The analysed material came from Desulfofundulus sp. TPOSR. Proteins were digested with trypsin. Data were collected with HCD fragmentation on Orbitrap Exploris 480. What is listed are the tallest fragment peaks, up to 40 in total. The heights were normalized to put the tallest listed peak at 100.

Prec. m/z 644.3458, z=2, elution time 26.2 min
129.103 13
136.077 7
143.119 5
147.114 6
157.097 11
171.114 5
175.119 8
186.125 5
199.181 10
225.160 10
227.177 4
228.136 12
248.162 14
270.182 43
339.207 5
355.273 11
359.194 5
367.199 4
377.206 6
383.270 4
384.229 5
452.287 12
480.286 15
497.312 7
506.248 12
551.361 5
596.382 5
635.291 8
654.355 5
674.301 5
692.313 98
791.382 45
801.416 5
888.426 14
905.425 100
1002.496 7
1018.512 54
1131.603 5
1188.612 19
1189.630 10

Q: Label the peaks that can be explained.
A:
- 905.425: y8
- 692.313: y6
- 1018.512: y9
- 791.382: y7
- 270.182: b3
- 1188.612: y11
- 480.286: b5-NH3
- 248.162: y2
- 129.103: a2
- 228.136: internal LN
- 506.248: y4
- 355.273: a4
- 157.097: b2
- 199.181: internal LL-CO
- 635.291: y5
- 497.312: b5
- 377.206: y3
- 147.114: y1
- 674.301: y6-H2O
- 1131.603: y10
- 596.382: b6
- 171.114: internal GL
- 143.119: internal GL-CO
- 384.229: internal LNVG
- 359.194: y3-H2O
- 227.177: internal LL
- 383.270: b4

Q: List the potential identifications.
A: VGLLNVGEEETK [99%]

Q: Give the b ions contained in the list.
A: b2, b3, b4, b5 and b6.